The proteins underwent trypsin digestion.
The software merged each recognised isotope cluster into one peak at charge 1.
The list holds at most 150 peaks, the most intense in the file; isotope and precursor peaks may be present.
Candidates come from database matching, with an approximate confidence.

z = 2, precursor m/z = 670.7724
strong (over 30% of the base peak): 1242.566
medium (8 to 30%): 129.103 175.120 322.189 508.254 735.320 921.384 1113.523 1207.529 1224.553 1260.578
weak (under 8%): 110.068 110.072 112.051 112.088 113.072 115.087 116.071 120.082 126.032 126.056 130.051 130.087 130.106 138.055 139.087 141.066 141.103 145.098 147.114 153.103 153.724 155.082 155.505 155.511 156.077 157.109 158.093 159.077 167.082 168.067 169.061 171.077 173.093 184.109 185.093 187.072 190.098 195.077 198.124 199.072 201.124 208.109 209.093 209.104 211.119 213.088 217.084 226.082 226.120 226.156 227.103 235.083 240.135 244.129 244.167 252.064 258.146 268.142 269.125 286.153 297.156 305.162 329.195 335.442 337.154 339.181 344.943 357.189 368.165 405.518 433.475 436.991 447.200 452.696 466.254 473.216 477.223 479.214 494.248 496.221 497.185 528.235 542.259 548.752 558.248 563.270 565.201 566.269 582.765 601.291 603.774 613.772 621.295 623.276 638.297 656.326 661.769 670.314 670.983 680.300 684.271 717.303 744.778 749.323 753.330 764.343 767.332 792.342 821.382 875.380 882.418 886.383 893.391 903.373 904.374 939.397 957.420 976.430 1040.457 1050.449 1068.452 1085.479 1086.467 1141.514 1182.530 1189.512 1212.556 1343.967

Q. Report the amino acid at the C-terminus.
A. R, arginine.

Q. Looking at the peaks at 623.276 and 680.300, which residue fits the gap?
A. That is a gap of 57.024, so it matches glycine (G) (residue mass 57.021).

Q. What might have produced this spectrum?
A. {"ERAHS(ph)GDGEFR": "very strong"}

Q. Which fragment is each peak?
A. 175.120 (y1) | 322.189 (y2) | 508.254 (y4) | 623.276 (y5) | 680.300 (y6) | 286.153 (b2) | 357.189 (b3) | 494.248 (b4) | 157.109 (y1-18) | 158.093 (y1-17) | 305.162 (y2-17) | 749.323 (y7-98) | 886.383 (y8-98) | 957.420 (y9-98) | 479.214 (y9-98^2) | 1113.523 (y10-98) | 268.142 (b2-18) | 269.125 (b2-17) | 339.181 (b3-18) | 477.223 (b4-17) | 563.270 (b5-98) | 735.320 (b7-98) | 368.165 (b7-98^2) | 792.342 (b8-98) | 921.384 (b9-98) | 1068.452 (b10-98) | 329.195 (a3) | 466.254 (a4) | 661.769 (parent-18^2) | 110.072 (imm. H) | 112.088 (imm. R-17) | 120.082 (imm. F)

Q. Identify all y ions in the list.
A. y1, y2, y4, y5 and y6.

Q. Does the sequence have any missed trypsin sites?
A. 1 found, after R2.

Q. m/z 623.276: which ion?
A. m/z 623.276 is identified as y5, representing the last 5 residues (DGEFR), charge 1+.

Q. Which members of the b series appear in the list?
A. b2, b3 and b4.